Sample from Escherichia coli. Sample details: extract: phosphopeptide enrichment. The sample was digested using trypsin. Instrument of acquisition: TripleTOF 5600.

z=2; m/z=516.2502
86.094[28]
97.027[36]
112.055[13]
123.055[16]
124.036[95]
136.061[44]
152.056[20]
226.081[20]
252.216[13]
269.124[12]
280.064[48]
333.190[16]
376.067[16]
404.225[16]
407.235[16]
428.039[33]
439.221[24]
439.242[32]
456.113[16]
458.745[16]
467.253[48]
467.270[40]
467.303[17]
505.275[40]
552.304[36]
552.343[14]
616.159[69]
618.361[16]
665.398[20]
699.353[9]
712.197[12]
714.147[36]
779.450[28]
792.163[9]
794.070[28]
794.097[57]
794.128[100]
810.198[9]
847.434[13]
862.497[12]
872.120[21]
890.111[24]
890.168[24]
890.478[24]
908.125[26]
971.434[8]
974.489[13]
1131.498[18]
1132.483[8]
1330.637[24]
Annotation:
immonium L/I 86.094
b3-H3PO4 269.124
prec-H3PO4^2 467.253
y4 552.304
y5 665.398
y6 779.450
Proposed peptide: AT(ph)NLLYTR
Assignment confidence: 90%
Mods: phosphorylation on T2 | Elemental formula: C42H71N12O16P | Monoisotopic mass: 1030.4849 Da | Bond coverage: 3 of 7 | Taxon: Escherichia coli | Observed mass: 1030.486 Da | Order taken from the database: A1-T2, L5-R8